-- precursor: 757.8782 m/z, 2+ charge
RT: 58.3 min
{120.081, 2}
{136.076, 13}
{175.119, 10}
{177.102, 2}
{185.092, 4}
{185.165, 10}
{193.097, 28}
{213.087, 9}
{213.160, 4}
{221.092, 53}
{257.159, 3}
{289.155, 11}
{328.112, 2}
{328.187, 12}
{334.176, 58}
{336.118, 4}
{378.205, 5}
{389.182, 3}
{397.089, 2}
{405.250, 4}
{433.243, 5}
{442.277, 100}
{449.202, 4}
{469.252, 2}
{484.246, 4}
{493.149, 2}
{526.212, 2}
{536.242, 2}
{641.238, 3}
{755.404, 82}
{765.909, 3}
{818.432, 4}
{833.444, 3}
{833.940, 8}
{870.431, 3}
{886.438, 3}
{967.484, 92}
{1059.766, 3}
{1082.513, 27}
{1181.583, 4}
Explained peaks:
imm(Y) 136.076
y(1) 175.119
int(DP-CO) 185.092
int(LV-CO) 185.165
a(2) 193.097
int(DP) 213.087
int(LV) 213.160
b(2) 221.092
y(2)-NH3 257.159
int(DPD) 328.112
int(LVD) 328.187
b(3) 334.176
y(7)^2+ 378.205
a(4) 405.250
b(4) 433.243
y(4) 442.277
y(9)^2+ 484.246
int(PDPTD) 526.212
y(7) 755.404
y(8) 870.431
y(9) 967.484
y(10) 1082.513
y(11) 1181.583
Sequence: GYLVDPDPTDPAVR
Confidence: almost certain
Modified residues: none
Intensity explained: 90%
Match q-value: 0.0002
Species: Candidatus Thiodictyon
Residues the ladder does not order: G1-Y2, P8-D10, P11-V13

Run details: Sampled organism(s): Candidatus Thiodictyon syntrophicum str. Cad16. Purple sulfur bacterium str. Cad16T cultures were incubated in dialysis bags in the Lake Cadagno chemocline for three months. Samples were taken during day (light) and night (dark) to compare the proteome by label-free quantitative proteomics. Sample details: strain: Cad16T; genome: GCA_002813775.1; material: cells from in situ dialysis bag culture; medium: autotrophic Pfennig's medium II; setting: Lake Cadagno chemocline, in situ. Cleaved with trypsin. Precursors were fragmented using HCD; instrument: Q Exactive.